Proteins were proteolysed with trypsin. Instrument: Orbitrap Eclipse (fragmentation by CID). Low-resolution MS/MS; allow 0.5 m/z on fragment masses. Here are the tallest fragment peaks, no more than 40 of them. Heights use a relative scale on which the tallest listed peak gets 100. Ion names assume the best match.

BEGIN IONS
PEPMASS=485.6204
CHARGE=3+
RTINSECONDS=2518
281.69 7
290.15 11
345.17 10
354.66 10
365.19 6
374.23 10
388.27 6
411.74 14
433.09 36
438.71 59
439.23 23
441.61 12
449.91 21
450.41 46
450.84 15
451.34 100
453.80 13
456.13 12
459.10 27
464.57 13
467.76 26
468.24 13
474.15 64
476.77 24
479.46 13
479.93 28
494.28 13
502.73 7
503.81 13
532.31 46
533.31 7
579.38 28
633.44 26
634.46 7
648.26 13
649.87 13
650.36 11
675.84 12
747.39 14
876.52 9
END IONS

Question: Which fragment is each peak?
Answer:
451.34: y1
579.38: y2
290.15: y2²⁺
354.66: y3²⁺
411.74: y4²⁺
532.31: b3
633.44: b4
747.39: b5
374.23: b5²⁺
876.52: b6
438.71: b6²⁺
365.19: b5-H2O²⁺
479.93: parent-H2O³⁺
533.31: b3+i
634.46: b4+i

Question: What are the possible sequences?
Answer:
- (tmtpro)-GAVTNEQK(tmtpro) 99%

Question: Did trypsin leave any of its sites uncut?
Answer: Missed cleavages: none.

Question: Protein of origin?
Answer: Cell division protein FtsX (KY5_3128c, A0A291Q9F0), residues 77 to 84.

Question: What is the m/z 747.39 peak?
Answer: The annotation at m/z 747.39 is b5, which stands for the first 5 residues (GAVTN), charge 1+.

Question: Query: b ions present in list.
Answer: b3, b4, b5 and b6.